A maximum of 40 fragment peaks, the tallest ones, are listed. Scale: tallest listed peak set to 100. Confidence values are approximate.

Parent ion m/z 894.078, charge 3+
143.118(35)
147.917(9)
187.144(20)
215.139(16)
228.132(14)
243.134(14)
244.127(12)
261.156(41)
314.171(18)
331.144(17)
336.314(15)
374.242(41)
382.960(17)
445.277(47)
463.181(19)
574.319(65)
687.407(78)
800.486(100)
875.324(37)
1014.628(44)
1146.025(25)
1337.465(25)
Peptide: AVC[+57.0215]C[+57.0215]MHMGNFEEAETLLLEALNK
Probability correct: 0.90
Modified residues: carbamidomethylation on C3 and carbamidomethylation on C4
Elemental formula: C113H182N30O37S4
Theoretical neutral mass: 2679.2165 Da
Explained intensity: 82%
Bonds covered: 8 of 22
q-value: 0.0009
Source protein: Coatomer subunit epsilon-1 (At1g30630, Q9SA78)
Observed mass: 2679.212 Da
Marked peaks: a2 = 143.12; internal-TL-CO = 187.14; internal-TL = 215.14; internal-LE = 243.13; y2-NH3 = 244.13; y2 = 261.16; internal-LEA = 314.17; b3 = 331.14; y3 = 374.24; y4 = 445.28; y5 = 574.32; y6 = 687.41; y7 = 800.49; b15-H2O^2 = 875.32; y9 = 1014.63

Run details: Sample: Arabidopsis thaliana. Proteolysis was carried out with trypsin.